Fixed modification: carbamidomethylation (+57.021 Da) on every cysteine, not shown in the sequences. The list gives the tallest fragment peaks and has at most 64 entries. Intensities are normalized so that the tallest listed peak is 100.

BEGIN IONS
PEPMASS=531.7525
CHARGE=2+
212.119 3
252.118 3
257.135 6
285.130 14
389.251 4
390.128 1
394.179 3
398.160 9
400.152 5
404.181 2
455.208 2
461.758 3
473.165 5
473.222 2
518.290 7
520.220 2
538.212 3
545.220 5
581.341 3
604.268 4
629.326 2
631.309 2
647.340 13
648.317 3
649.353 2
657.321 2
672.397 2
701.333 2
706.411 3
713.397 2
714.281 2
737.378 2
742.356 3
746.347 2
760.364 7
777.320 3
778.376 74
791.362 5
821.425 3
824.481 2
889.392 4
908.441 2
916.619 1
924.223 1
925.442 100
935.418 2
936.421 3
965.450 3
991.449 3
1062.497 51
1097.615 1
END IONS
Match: HFMEETLR
Conf.: 0.99
Competing matches: none found
Elemental formula: C46H71N13O14S; Theoretical neutral mass: 1061.4964 Da; Share of listed intensity explained: 75%; Bonds covered: 5 of 7; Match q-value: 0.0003; Species: Mus musculus; Residues the ladder does not order: T6-R8
Peaks accounted for:
mz,ion
925.442,y7+
778.376,y6+
1062.497,prec+
285.130,b2+
647.340,y5+
398.160,b3-H2O+
518.290,y4+
760.364,y6-H2O+
257.135,a2+
545.220,b4+
389.251,y3+
473.222,EETL internal
629.326,y5-H2O+

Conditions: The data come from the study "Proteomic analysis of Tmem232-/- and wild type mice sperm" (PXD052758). The material is from Mus musculus. Digestion protease: trypsin. Acquisition was done on timsTOF Pro. Note that fragments of known charge are reported as if singly charged.